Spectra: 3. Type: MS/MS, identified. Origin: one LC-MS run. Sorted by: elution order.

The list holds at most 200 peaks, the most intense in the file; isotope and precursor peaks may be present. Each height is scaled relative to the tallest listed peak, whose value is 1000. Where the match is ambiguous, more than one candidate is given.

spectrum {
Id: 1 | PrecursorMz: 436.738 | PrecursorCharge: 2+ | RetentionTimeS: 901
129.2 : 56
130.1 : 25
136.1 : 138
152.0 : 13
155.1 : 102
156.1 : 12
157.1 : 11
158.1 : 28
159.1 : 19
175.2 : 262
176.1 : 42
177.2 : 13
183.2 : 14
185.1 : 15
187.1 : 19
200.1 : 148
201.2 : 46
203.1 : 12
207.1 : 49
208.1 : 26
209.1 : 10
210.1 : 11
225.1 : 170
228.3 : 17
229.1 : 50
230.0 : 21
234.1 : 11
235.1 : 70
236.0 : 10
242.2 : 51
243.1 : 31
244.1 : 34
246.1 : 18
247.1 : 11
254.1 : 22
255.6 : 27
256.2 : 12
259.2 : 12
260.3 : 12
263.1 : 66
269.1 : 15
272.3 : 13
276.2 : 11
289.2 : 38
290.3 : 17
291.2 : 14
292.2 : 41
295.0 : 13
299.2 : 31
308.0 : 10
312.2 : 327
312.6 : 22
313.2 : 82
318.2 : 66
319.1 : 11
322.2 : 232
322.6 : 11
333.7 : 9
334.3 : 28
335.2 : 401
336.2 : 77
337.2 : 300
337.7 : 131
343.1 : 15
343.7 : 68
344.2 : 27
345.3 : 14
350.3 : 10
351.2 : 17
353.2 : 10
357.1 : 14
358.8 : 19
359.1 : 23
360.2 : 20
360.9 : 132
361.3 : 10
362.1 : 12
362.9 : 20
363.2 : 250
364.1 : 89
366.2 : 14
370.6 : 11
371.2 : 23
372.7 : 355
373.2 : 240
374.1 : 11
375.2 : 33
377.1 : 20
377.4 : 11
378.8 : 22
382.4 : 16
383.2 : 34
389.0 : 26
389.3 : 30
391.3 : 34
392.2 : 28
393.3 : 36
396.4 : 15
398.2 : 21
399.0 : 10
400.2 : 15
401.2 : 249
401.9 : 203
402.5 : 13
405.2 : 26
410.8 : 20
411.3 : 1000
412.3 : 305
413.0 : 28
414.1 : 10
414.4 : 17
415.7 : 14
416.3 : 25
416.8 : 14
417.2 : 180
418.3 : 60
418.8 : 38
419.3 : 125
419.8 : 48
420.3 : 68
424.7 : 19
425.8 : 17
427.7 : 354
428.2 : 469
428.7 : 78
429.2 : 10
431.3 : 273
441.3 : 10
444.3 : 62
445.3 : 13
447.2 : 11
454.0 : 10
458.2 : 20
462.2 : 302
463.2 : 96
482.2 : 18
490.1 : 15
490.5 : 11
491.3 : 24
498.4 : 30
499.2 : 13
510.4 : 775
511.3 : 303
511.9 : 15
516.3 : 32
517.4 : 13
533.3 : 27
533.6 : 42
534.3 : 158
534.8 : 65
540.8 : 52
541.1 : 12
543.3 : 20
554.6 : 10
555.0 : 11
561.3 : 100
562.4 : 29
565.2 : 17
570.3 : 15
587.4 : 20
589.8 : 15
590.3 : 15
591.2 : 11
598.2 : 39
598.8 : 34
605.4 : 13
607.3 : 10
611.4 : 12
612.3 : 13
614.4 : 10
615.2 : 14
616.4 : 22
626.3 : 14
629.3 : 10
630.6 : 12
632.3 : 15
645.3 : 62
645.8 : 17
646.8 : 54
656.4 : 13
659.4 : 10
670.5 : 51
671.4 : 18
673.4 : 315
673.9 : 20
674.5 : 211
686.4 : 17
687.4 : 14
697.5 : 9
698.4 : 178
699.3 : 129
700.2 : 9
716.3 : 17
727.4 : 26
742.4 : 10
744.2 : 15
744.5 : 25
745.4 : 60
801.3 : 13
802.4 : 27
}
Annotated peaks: 411.3 y(3)+; 510.4 y(4)+; 428.2 prec-H2O++; 372.7 y(6)++; 312.2 y(2)+; 673.4 y(5)+; 412.3 y(3)+ iso1; 511.3 y(4)+ iso1; 462.2 b(5)+; 337.2 y(5)++; 175.2 y(1)+; 363.2 b(4)+; 401.2 y(7)++; 698.4 b(7)+; 200.1 b(3)+; 136.1 imm Y; 561.3 b(6)+; 463.2 b(5)+ iso1; 364.1 b(4)+ iso1; 444.3 b(5)-H2O+; 129.2 b(2)+; 562.4 b(6)+ iso1; 158.1 y(1)-NH3+; 727.4 y(6)-NH3+; 445.3 b(5)-H2O+ iso1
Best match: AGAYVVHR
Match confidence: near certain, 99%
Mods: none
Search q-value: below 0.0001

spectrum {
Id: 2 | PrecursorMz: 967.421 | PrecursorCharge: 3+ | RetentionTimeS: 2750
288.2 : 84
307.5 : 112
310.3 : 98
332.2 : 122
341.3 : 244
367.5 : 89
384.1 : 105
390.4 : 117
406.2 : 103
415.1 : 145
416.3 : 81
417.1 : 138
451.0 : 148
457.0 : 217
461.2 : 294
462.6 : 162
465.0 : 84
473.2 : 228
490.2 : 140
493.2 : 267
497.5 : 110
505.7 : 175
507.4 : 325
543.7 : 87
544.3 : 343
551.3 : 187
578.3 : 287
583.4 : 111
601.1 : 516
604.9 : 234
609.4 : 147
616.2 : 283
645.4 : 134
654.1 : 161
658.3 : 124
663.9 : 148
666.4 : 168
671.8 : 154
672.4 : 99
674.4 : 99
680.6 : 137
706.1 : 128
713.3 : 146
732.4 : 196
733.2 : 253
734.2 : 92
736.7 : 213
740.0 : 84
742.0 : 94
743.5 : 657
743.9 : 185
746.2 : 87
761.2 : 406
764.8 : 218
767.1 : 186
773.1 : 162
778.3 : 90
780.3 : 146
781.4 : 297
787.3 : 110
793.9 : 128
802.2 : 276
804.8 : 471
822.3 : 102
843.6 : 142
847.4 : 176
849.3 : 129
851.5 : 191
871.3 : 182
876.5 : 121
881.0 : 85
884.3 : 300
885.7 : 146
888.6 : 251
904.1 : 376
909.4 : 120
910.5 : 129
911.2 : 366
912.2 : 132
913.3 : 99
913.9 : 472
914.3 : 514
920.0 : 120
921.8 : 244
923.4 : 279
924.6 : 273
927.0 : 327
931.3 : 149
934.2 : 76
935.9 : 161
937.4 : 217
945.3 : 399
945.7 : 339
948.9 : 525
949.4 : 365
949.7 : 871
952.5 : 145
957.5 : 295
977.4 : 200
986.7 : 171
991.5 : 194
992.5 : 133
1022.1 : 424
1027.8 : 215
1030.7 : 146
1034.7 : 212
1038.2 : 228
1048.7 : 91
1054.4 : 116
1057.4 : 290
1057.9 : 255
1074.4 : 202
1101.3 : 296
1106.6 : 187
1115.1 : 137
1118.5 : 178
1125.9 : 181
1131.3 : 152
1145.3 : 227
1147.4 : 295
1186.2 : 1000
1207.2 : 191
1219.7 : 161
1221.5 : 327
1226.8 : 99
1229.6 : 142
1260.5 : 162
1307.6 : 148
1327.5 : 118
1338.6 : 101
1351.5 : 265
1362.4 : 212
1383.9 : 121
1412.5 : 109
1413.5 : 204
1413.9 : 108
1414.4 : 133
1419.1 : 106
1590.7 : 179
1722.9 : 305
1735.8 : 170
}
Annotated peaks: 1186.2 y(23)++; 601.1 b(6)+; 914.3 y(17)++; 1022.1 y(19)++; 1221.5 y(24)++; 957.5 b(19)++; 1074.4 b(11)+; 1260.5 b(13)+; 490.2 y(4)+; 1115.1 y(21)++; 849.3 y(16)++; 1054.4 b(21)++; 787.3 b(8)+; 672.4 b(7)+; 674.4 b(14)++ or y(6)-H2O+
Best match: AEEEAAADATDEGSSERPPPPTTTEGER
Match confidence: very likely, 90%
Mods: none
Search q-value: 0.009

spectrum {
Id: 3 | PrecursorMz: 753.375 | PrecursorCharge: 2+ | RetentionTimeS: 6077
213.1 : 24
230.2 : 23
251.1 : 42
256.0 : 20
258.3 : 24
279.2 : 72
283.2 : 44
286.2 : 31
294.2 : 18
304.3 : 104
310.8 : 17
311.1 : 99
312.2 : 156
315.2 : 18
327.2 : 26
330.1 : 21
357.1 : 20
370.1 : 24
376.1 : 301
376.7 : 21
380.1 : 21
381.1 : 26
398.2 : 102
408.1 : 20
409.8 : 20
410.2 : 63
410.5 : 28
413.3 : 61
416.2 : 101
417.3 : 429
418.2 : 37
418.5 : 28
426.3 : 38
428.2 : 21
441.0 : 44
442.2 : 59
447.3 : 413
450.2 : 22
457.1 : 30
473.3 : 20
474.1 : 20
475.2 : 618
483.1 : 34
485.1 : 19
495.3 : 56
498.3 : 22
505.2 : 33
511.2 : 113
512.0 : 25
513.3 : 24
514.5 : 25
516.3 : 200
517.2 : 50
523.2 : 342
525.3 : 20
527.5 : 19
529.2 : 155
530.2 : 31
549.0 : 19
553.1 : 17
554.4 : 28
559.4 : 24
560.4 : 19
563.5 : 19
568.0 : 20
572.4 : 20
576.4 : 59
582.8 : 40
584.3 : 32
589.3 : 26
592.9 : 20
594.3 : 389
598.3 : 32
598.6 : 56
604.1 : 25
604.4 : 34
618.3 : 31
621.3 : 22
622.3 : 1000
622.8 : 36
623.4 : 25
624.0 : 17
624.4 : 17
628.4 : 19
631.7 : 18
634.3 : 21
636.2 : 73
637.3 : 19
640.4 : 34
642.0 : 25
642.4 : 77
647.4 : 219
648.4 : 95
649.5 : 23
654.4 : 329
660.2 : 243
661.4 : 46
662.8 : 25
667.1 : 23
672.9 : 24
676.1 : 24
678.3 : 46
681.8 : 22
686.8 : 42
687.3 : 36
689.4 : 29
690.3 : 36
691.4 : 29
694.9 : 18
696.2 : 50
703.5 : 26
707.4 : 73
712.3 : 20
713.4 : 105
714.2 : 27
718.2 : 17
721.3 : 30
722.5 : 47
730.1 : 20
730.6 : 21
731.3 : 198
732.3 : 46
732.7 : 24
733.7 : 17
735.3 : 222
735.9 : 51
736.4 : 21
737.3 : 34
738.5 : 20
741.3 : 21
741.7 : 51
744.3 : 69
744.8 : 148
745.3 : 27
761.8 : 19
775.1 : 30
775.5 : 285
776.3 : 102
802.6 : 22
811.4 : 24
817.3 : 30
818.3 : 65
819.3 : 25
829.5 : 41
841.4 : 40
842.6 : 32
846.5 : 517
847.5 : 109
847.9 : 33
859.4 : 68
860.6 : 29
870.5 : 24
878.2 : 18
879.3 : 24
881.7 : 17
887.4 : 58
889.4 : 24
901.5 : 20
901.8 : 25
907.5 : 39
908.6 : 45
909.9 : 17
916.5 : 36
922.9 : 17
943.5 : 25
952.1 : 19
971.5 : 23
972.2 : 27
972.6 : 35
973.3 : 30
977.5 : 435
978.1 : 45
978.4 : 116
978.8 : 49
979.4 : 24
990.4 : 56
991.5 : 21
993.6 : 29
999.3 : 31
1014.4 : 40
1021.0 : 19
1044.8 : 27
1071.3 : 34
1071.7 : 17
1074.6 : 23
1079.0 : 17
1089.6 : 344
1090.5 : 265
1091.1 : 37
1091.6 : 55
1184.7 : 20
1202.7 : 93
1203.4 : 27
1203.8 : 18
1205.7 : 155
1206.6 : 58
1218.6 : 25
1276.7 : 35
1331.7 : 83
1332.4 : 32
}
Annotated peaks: 846.5 y(7)+; 977.5 y(8)+; 417.3 y(3)+; 594.3 y(10)-H2O++; 1089.6 b(11)+; 775.5 y(6)+; 1090.5 y(9)+; 660.2 b(7)+; 647.4 y(5)+; 516.3 y(4)+; 731.3 b(8)+; 529.2 b(6)+; 1205.7 y(10)+; 511.2 b(6)-H2O+; 847.5 y(7)+ iso1; 713.4 b(8)-H2O+; 304.3 y(2)+; 398.2 b(5)-H2O+; 416.2 b(5)+; 648.4 y(5)+ iso1; 1202.7 b(12)+; 1331.7 b(13)+; 859.4 b(9)+; 1206.6 y(10)+ iso1; 990.4 b(10)+; 517.2 y(4)+ iso1; 661.4 b(7)+ iso1; 732.3 b(8)+ iso1; 283.2 b(4)-H2O+; 841.4 b(9)-H2O+; 418.2 y(3)+ iso1; 1276.7 y(11)+; 530.2 b(6)+ iso1; 860.6 b(9)+ iso1; 714.2 b(8)-H2O+ iso1; 230.2 b(3)+; 498.3 y(4)-H2O+; 991.5 b(10)+ iso1
Best match: TGAADLMAQMVIER
Match confidence: near certain, 99%
Mods: none
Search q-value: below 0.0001

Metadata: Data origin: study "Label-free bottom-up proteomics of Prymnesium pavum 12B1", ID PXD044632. Source species: Prymnesium parvum. Bottom-up label-free proteomics of the haptophyte alga Prymnesium parvum strain 12B1, aimed at finding tryptic peptides that confirm expression of the putative giant PKZILLA polyketide synthase proteins. One cell pellet was digested and injected three times as technical replicates. Sample details: strain: 12B1; material: lyophilized cell pellet; extract: tryptic peptides (urea/SDS lysate). enzyme=trypsin. Instrument: Orbitrap Fusion (fragmentation by CID). Expect fragment mass errors of up to 0.5 m/z.